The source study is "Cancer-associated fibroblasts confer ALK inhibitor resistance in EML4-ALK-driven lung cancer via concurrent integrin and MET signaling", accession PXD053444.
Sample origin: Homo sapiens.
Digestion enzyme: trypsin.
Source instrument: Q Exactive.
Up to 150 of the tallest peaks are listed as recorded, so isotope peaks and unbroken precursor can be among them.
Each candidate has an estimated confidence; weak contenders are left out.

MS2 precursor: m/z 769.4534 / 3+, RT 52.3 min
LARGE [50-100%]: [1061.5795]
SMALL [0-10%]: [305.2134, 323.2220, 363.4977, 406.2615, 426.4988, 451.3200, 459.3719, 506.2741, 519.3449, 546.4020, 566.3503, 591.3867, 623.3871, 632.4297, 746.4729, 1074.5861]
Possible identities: {"[TMTpro]-TLINAEDPPM[Oxidation]VVVRK[TMTpro]": 0.90}
Modified residues: a TMTpro tag on the N-terminus, oxidation on M10 and a TMTpro tag on K15
Formula: C90[13C]14H178N22[15N]4O29S
Calculated monoisotopic mass: 2305.3325 Da
Share of listed intensity explained: 87%
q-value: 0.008
Source protein: Ras GTPase-activating-like protein IQGAP1 (IQGAP1, P46940)
Location: 857-871
Measured neutral mass: 2305.338 Da
Residues the ladder does not order: A5-D7, P8-R14
Assigned peaks: 451.3200 = y1, 623.3871 = y8^2, 406.2615 = b1, 519.3449 = b2, 632.4297 = b3, 746.4729 = b4, 1061.5795 = b7, 566.3503 = y7-17^2, 591.3867 = y8-64^2, 305.2134 = intact tag